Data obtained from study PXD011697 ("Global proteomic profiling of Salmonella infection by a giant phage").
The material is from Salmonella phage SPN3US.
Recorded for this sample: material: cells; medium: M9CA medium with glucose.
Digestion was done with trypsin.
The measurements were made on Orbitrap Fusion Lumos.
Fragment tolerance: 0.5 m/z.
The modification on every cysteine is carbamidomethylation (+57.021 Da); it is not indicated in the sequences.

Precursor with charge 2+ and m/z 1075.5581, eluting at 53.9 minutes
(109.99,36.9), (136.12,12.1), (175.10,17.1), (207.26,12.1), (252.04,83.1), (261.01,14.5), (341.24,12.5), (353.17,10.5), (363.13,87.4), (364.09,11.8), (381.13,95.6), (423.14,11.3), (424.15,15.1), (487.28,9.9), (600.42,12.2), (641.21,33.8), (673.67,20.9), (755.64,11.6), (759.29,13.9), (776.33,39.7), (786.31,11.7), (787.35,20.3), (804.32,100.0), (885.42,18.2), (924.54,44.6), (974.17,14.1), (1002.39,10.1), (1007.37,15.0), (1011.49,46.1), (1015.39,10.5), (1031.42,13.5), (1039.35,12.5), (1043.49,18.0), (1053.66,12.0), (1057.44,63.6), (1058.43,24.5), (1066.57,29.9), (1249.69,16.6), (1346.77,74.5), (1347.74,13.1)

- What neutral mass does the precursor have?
  2149.102 Da [(m/z − 1.00728) × 2].

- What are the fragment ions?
  600.42 y6
924.54 y9
1053.66 y10
1249.69 y12
1346.77 y13
755.64 y14 2+
885.42 y16 2+
252.04 b2
381.13 b3
641.21 b5
804.32 b6
363.13 b3-H2O
786.31 b6-H2O
787.35 b6-NH3
353.17 a3
776.33 a6 or b13 2+
1066.57 p-H2O 2+
136.12 Imm-Y
1347.74 y13 13C

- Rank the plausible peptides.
  HNEPYYPPVEPARPVGSLK
Conf.: confident

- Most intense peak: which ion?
  Peak at m/z 804.32, assigned b6: the first 6 residues (HNEPYY), charge 1+.

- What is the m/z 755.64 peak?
  You are looking at y14 2+ at m/z 755.64, which corresponds to the last 14 residues (YPPVEPARPVGSLK), charge 2+.

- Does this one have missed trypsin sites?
  It has none.